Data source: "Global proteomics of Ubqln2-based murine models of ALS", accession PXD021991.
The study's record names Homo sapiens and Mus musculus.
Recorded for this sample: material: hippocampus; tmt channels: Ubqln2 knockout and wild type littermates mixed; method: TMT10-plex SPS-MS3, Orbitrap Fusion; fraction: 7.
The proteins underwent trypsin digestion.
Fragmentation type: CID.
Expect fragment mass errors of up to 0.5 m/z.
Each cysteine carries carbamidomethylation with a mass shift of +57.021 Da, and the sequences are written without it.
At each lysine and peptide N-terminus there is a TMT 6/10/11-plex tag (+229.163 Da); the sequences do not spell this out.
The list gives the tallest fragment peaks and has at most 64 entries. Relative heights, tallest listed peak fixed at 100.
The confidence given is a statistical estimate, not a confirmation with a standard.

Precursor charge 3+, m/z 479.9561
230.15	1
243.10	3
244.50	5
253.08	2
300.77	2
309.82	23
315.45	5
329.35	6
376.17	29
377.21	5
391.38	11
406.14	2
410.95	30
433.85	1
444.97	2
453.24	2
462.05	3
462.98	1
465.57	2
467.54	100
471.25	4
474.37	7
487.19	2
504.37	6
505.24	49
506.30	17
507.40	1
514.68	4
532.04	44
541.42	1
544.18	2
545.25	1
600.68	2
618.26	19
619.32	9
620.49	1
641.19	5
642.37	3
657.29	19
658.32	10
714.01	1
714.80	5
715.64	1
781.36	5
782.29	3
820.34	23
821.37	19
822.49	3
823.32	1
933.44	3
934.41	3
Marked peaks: 376.17 -> y1, 505.24 -> y2, 253.08 -> y2++, 618.26 -> y3, 309.82 -> y3++, 781.36 -> y4, 391.38 -> y4++, 544.18 -> b2, 657.29 -> b3, 820.34 -> b4, 410.95 -> b4++, 933.44 -> b5, 467.54 -> b5++, 532.04 -> b6++, 377.21 -> y1 isotope, 506.30 -> y2 isotope, 619.32 -> y3 isotope, 658.32 -> b3 isotope, 782.29 -> y4 isotope
Assignment: QWLYLEK (prob. 98%)
PTMs: only the fixed ones
Chemical formula: C64[13C]8H110N12[15N]2O16
Calculated mass: 1436.8433 Da
Explained intensity: 79%
Bond coverage: 5 of 6
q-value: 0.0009
Precursor neutral mass: 1436.846 Da
Order taken from the database: Q1-W2